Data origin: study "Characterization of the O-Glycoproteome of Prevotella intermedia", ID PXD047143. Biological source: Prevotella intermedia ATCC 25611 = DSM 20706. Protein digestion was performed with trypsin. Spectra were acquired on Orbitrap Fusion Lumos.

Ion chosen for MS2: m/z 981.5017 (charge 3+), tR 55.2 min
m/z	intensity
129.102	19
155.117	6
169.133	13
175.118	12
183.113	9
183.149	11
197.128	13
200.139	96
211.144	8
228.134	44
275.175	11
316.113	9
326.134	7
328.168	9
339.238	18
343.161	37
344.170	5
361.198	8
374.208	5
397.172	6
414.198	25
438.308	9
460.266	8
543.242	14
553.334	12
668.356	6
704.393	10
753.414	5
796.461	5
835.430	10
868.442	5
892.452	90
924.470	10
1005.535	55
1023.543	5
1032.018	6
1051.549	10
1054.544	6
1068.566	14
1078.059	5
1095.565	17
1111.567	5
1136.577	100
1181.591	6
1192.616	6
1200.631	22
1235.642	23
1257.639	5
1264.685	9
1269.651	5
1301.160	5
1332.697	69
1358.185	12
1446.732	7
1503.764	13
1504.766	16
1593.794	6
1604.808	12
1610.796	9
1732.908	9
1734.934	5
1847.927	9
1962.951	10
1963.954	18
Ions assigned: {"175.118": "y1+", "361.198": "y2+", "460.266": "y3+", "704.393": "y5+", "835.430": "y6+", "892.452": "y7+", "1005.535": "y8+", "1136.577": "y9+", "1235.642": "y10+", "1332.697": "y11+", "1446.732": "y12+", "1503.764": "y13+", "1604.808": "y14+", "1732.908": "y15+", "1847.927": "y16+", "924.470": "y16++", "1962.951": "y17+", "1200.631": "y21++", "1358.185": "y24++", "228.134": "b2+", "343.161": "b3+", "414.198": "b4+", "543.242": "b5+", "1095.565": "b10+", "1610.796": "b15+", "1054.544": "b20++", "344.170": "y2-NH3+", "326.134": "b3-NH3+", "397.172": "b4-NH3+", "200.139": "a2+", "169.133": "int. PV-CO", "183.149": "int. PI-CO", "197.128": "int. PV", "211.144": "int. PI", "316.113": "int. DAE", "328.168": "int. PVM", "339.238": "int. PIK", "438.308": "int. PIKV", "553.334": "int. PIKVN(deam)", "668.356": "int. PIKVN(deam)D", "1504.766": "y13+ iso1", "1963.954": "y17+ iso1"}
Shortlist:
* NIDAEPIKVN(deam)DKTGNPVMIGMMLVWR	very high
PTMs: deamidation on N10
Formula: C129H212N34O38S3
Calculated mass: 2941.4864 Da
Precursor error: -1.1 ppm
Explained intensity: 85%
Cleavages seen: 20 of 25
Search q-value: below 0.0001
Observed mass: 2941.483 Da
Order not fixed by the main ion series: N1-I2, P6-V9, M22-L23